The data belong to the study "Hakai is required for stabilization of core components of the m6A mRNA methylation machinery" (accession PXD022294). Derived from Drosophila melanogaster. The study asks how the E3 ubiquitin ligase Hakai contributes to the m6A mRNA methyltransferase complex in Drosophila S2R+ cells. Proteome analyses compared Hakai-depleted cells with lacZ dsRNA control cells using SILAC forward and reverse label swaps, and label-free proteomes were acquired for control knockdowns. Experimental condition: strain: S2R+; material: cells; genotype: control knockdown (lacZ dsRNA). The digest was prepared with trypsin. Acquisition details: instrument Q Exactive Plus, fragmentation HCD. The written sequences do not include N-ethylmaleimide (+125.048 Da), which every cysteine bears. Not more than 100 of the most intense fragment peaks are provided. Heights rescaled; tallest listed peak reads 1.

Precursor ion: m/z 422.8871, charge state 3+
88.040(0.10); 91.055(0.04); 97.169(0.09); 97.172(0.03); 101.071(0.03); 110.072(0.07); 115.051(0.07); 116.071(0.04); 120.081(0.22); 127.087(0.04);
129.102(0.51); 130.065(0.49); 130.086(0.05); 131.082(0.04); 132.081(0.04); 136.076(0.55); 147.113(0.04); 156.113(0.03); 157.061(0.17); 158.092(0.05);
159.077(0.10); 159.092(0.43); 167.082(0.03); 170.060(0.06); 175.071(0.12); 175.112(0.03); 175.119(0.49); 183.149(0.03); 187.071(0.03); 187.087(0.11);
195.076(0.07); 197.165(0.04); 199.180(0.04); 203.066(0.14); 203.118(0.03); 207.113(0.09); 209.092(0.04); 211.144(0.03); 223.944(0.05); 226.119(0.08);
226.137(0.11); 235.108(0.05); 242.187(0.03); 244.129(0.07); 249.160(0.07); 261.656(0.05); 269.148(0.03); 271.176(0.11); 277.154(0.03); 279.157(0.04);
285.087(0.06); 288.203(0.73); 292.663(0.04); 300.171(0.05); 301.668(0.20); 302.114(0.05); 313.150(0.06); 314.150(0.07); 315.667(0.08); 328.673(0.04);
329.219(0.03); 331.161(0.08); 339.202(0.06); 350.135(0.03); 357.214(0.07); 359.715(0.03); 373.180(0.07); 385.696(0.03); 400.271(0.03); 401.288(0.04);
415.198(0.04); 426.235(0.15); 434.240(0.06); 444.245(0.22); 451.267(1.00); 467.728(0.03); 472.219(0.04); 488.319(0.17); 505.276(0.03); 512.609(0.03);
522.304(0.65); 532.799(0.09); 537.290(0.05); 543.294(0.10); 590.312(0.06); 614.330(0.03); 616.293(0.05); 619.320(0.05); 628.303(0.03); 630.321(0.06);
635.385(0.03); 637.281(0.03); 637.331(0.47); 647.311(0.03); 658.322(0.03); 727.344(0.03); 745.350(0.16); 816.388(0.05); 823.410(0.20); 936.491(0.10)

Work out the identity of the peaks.
imm. D = 88.040, imm. Y = 136.076, y(1)-NH3+ = 158.092, internal DA-CO = 159.077, imm. W = 159.092, a(2)+ = 175.071, y(1)+ = 175.119, internal DA = 187.071, b(2)+ = 203.066, internal AY-CO = 207.113, y(3)++ = 226.137, internal AY = 235.108, internal KL = 242.187, internal DK = 244.129, internal YI-CO = 249.160, y(4)++ = 261.656, y(2)-NH3+ = 271.176, internal YI = 277.154, y(2)+ = 288.203, internal LW = 300.171, internal WD = 302.114, b(3)-H2O+ = 313.150, b(5)++ = 315.667, b(3)+ = 331.161, internal DAY = 350.135, internal DKL = 357.214, b(6)++ = 373.180, internal LWD = 415.198, b(4)-H2O+ = 426.235, y(3)-NH3+ = 434.240, b(4)+ = 444.245, y(3)+ = 451.267, y(4)-NH3+ = 505.276, y(4)+ = 522.304, y(8)++ = 532.799, internal DKLW = 543.294, y(9)++ = 590.312, y(5)-H2O+ = 619.320, b(5)+ = 630.321, y(5)+ = 637.331, b(6)-H2O+ = 727.344, b(6)+ = 745.350, b(7)+ = 816.388, y(6)+ = 823.410, y(7)+ = 936.491

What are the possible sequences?
SDKLWDAYIR, confident